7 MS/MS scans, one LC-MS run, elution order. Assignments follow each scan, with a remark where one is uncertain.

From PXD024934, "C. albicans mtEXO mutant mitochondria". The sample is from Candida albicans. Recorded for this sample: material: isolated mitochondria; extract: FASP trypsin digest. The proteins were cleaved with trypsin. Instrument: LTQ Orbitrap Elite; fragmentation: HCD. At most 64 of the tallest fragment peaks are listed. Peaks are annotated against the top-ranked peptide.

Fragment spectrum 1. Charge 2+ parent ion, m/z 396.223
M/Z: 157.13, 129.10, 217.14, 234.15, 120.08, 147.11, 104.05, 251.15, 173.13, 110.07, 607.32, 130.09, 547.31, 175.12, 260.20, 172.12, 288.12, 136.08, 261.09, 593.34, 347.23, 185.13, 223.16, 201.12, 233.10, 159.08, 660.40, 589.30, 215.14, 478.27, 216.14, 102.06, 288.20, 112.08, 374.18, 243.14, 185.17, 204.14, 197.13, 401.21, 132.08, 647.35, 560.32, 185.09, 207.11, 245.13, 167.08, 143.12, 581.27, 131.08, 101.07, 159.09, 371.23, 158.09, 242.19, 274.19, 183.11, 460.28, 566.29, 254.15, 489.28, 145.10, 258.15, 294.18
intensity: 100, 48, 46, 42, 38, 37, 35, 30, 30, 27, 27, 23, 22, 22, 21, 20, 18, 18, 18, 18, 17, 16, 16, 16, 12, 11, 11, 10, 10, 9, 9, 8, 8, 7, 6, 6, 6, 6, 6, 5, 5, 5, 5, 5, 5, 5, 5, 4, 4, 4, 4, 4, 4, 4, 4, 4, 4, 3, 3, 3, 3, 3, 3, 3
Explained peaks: 147.11 y1 +K, 234.15 y2 +S, 347.23 y3 +L, 478.27 y4 +M, 607.32 y5 +E, 185.13 b2 +AI, 129.10 y1-H2O, 130.09 y1-NH3, 216.14 y2-H2O, 589.30 y5-H2O, 157.13 a2, 374.18 int IEM, 102.06 immonium E, 104.05 immonium M
Ranking: {"AIEMLSK": "high"}
Monoisotopic mass: 790.4259 Da | Share of listed intensity explained: 42% | Protein match: CRAL-TRIO domain-containing protein (CAALFM_C603470WA, A0A1D8PQ60) | Precursor neutral mass: 790.431 Da

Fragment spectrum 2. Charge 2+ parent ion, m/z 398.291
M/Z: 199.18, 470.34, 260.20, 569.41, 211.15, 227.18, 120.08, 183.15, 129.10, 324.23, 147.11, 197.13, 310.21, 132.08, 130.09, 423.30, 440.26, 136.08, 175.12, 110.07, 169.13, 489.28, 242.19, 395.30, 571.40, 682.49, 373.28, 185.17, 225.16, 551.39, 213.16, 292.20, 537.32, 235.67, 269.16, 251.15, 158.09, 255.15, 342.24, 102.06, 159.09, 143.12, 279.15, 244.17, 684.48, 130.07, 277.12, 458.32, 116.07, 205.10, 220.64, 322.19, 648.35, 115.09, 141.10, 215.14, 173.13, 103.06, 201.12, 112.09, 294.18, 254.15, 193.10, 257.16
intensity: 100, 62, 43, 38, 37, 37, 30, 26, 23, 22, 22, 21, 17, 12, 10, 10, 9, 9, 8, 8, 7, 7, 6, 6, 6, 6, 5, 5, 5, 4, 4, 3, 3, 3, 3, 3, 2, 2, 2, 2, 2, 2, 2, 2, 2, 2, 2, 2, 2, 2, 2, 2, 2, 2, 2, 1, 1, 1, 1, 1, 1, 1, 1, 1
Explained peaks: 147.11 y1 +K, 260.20 y2 +L, 373.28 y3 +I, 470.34 y4 +P, 235.67 y4^2+, 569.41 y5 +V, 682.49 y6 +I, 227.18 b2 +LI, 423.30 b4 +VP, 129.10 y1-H2O, 130.09 y1-NH3, 242.19 y2-H2O, 199.18 a2, 395.30 a4, 169.13 int VP-CO, 183.15 int PI-CO, 185.17 int IV-CO, 197.13 int VP, 211.15 int PI, 213.16 int IV, 310.21 int IVP, 324.23 int PIL
Ranking: {"LIVPILK": "high"}
Monoisotopic mass: 794.5630 Da | Share of listed intensity explained: 76% | Protein match: Type 2C protein phosphatase (PTC6, Q59MW1) | Precursor neutral mass: 794.567 Da

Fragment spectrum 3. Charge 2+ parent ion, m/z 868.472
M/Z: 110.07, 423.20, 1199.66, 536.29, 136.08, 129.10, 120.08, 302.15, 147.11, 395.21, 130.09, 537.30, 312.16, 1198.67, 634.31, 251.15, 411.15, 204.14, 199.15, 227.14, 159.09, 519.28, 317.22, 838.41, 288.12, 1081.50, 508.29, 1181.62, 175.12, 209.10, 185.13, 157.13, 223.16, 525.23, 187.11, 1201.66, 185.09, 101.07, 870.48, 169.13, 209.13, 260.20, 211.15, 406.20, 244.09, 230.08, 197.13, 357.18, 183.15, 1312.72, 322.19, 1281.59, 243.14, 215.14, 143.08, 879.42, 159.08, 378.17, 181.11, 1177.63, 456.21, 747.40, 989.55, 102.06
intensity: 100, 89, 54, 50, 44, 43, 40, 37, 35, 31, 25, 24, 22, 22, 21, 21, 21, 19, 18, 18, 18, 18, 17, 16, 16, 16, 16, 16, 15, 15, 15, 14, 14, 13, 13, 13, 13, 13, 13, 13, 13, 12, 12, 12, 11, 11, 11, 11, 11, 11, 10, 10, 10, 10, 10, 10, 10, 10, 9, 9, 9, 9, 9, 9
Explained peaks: none made
Ranking: unassigned
Precursor neutral mass: 1734.929 Da

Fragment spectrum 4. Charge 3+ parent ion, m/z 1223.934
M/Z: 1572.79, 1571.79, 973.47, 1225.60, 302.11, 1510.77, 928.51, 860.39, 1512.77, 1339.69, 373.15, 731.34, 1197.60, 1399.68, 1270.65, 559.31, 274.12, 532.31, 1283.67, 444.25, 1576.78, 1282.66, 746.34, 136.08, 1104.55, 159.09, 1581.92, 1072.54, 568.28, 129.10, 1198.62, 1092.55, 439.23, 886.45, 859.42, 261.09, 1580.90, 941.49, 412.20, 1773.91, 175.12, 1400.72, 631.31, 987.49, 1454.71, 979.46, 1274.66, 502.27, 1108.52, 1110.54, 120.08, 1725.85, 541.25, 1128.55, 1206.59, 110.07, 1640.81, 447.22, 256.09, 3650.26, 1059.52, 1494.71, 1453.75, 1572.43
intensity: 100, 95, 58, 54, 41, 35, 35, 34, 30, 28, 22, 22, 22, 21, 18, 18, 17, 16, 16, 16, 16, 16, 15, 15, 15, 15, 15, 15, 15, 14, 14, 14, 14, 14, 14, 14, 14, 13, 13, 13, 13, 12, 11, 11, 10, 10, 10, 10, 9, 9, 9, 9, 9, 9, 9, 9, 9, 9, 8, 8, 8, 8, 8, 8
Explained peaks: none made
Ranking: no confident match
Precursor neutral mass: 3668.780 Da

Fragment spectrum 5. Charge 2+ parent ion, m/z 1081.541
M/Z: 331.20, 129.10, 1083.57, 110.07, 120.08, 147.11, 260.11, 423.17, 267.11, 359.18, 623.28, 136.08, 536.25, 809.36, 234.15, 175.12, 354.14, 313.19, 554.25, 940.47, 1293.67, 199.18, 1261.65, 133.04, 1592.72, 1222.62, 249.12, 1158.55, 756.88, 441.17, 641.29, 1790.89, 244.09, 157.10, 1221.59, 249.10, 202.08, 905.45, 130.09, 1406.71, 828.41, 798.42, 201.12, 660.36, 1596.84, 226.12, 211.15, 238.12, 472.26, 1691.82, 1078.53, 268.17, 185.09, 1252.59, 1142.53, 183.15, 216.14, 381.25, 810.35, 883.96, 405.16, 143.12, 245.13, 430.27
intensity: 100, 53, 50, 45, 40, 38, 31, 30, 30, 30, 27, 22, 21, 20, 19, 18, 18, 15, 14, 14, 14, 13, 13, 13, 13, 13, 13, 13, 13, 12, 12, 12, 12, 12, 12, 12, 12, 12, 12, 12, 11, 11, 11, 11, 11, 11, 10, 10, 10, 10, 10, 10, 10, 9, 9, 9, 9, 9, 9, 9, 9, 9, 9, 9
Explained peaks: none made
Ranking: no reliable match
Precursor neutral mass: 2161.067 Da

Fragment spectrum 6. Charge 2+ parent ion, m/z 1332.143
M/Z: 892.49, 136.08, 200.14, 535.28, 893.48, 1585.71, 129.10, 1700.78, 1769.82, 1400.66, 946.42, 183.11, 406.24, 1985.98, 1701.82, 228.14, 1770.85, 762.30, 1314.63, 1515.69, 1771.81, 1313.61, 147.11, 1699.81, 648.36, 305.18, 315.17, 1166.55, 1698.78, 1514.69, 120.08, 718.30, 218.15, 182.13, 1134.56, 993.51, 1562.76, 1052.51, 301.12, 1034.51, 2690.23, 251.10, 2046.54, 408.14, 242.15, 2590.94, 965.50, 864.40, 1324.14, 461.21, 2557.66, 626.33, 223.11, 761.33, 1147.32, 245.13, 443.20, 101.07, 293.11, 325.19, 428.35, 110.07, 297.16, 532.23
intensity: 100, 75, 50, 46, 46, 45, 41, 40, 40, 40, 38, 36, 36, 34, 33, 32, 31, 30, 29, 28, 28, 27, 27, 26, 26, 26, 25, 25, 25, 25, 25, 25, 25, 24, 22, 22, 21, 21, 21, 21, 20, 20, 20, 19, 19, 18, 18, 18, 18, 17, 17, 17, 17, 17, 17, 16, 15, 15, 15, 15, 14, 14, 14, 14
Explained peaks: none made
Ranking: not identified
Precursor neutral mass: 2662.271 Da

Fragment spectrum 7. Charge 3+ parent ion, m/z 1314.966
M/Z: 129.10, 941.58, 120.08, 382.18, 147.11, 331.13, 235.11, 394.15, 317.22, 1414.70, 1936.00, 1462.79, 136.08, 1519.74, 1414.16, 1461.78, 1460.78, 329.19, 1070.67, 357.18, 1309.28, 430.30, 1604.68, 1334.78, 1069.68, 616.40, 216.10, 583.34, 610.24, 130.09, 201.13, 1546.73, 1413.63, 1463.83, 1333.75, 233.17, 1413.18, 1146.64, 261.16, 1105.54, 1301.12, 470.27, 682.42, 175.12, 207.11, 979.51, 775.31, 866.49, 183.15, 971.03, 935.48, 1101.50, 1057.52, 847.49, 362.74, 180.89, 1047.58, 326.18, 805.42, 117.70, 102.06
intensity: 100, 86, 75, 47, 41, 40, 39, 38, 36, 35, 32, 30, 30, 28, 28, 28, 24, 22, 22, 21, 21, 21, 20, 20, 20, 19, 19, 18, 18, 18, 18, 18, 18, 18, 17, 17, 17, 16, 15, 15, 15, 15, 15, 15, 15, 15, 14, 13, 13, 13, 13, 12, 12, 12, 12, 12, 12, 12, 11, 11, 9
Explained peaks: 147.11 y1 +K, 317.22 y3 +GI, 430.30 y4 +I, 616.40 y6 +SV, 941.58 y9 +PLD, 1069.68 y10 +K, 1333.75 y12 +TY, 1462.79 y13 +E, 235.11 b2 +SF, 382.18 b3 +F, 1604.68 b13, 129.10 y1-H2O, 130.09 y1-NH3, 207.11 a2, 1309.28 precursor-NH3^3+, 326.18 int PLD, 331.13 int TDN, 102.06 immonium E, 120.08 immonium F, 136.08 immonium Y
Ranking: {"SFFM[Oxidation]DFKPTDNEEGNDIYNSIETYKPLDSVIGIK": "moderate", "SFFMDFKP[Oxidation]TDNEEGNDIYNSIETYKPLDSVIGIK": "very low"}
Protein match: Uncharacterized protein (CAALFM_C502590CA, A0A1D8PNG7) | Precursor neutral mass: 3941.876 Da